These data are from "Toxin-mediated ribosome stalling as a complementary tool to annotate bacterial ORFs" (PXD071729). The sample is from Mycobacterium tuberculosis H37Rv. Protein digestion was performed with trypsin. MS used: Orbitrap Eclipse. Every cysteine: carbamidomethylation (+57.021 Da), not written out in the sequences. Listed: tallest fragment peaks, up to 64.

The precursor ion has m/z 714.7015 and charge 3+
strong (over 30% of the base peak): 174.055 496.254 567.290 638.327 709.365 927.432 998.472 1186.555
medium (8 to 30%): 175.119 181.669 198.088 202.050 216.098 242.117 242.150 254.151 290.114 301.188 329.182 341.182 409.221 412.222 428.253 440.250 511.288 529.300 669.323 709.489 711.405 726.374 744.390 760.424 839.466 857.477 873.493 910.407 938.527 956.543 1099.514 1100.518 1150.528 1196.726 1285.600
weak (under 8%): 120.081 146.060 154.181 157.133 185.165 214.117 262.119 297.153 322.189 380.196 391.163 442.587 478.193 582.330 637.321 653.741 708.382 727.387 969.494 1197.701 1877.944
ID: ASGLTVSQLVSTAW(+31.99)AAASSFR - 90%
PTMs: dioxidation on W14 | Molecular formula: C93H148N26O32 | Calculated mass: 2141.0753 Da | Mass error: +3.4 ppm | Explained intensity: 73% | Backbone bonds with an ion: 16 of 20 | From protein: Catalase-peroxidase (katG, P9WIE5) | Observed mass: 2141.083 Da | Order not shown by the fragments: A1-G3, T5-V6, S7-Q8
Ions assigned: 120.081 Imm-F; 175.119 y1; 198.088 b3-H2O; 216.098 b3; 242.150 internal QL; 262.119 internal AW(+31.99)-CO; 290.114 internal AW(+31.99); 301.188 a4; 322.189 y2; 329.182 b4; 391.163 internal TAW(+31.99); 409.221 y3; 412.222 b5-H2O; 428.253 internal VSQL; 478.193 internal STAW(+31.99); 496.254 y4; 511.288 b6-H2O; 529.300 b6; 567.290 y5; 638.327 y6; 709.365 y7; 726.374 b8-H2O; 744.390 b8; 839.466 b9-H2O; 857.477 b9; 910.407 y8-NH3; 927.432 y8; 938.527 b10-H2O; 956.543 b10; 998.472 y9; 1099.514 y10; 1100.518 y10 iso1; 1186.555 y11